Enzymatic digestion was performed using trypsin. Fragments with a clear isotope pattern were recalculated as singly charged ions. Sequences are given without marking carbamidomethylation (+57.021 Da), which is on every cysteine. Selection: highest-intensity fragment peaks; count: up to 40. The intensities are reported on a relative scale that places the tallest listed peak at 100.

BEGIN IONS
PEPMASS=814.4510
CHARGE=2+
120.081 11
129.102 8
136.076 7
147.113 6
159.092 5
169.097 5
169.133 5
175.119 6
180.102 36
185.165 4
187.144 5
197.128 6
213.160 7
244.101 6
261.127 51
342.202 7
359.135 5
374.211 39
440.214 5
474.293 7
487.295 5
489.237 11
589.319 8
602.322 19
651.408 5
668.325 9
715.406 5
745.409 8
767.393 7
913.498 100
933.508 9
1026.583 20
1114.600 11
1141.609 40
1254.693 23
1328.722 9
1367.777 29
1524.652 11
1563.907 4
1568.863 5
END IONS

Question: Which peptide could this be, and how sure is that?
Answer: LM(ox)LLDLPAGVDVEVK, 99%

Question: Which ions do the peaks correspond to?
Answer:
| m/z | ion |
|---|---|
| 147.113 | y1 |
| 474.293 | y4 |
| 589.319 | y5 |
| 745.409 | y7 |
| 913.498 | y9 |
| 1026.583 | y10 |
| 1141.609 | y11 |
| 1254.693 | y12 |
| 1367.777 | y13 |
| 261.127 | b2 |
| 374.211 | b3 |
| 487.295 | b4 |
| 602.322 | b5 |
| 715.406 | b6 |
| 129.102 | y1-H2O |
| 197.128 | b2-CH4SO |
| 651.408 | b6-CH4SO |
| 169.097 | PA internal |
| 342.202 | LLD internal |
| 440.214 | PAGVD internal |
| 489.237 | M(ox)LLD internal |

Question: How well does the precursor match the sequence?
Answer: Referenced to the computed m/z of 814.4524, the error is -1.7 ppm.

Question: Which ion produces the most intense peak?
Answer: The peak at m/z 913.498 is the ion y9, which here means the last 9 residues (PAGVDVEVK), charge 1+.

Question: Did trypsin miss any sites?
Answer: Missed sites: 0.